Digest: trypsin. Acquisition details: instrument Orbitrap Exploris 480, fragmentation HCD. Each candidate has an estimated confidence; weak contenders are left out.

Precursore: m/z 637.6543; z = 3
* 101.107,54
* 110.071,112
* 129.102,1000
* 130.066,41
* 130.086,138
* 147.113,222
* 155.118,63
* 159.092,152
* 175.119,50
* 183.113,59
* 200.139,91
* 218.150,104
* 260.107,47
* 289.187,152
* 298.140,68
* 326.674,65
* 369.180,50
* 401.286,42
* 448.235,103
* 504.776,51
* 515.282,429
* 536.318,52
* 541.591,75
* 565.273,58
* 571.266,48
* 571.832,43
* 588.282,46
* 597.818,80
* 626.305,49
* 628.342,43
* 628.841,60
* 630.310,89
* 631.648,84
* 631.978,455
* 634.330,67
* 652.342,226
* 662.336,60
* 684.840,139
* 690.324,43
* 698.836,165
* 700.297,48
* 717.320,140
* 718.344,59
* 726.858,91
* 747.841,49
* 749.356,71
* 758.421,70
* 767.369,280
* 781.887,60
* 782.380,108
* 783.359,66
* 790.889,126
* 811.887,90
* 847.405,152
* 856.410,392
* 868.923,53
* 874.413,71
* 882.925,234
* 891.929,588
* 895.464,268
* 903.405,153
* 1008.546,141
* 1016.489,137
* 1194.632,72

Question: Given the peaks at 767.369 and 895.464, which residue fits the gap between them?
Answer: gap=128.095; residue=lysine (K); residue mass=128.095

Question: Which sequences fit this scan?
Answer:
1. KAMQEEWLKDHPEAAK: 99%

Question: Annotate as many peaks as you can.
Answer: 129.102: y1-18 | 891.929: y15^2 | 631.978: parent-17^3 | 515.282: y5 | 856.410: y14^2 | 767.369: y7 | 895.464: y8 | 882.925: b15^2 | 652.342: y6 | 147.113: y1 | 698.836: b11^2 | 903.405: b7 | 289.187: y3 | 847.405: b14^2 | 159.092: imm(W) | 1008.546: y9 | 717.320: b6 | 130.086: y1-17 | 1016.489: b8 | 790.889: y13^2 | 110.071: imm(H) | 782.380: y13-17^2 | 218.150: y2 | 448.235: y8^2 | 726.858: y12^2 | 200.139: b2 | 811.887: b13^2 | 630.310: b10^2 | 631.648: parent-18^3 | 597.818: y10^2 | 1194.632: y10 | 874.413: b15-17^2 | 749.356: y7-18 | 298.140: internal PEA | 634.330: y6-18 | 326.674: y6^2 | 781.887: y13-18^2 | 662.336: y11^2 | 183.113: b2-17 | 718.344: y12-17^2 | 101.107: a1 | 504.776: y9^2 | 369.180: internal PEAA | 700.297: b6-17 | 260.107: internal MQ | 588.282: b5 | 690.324: b11-17^2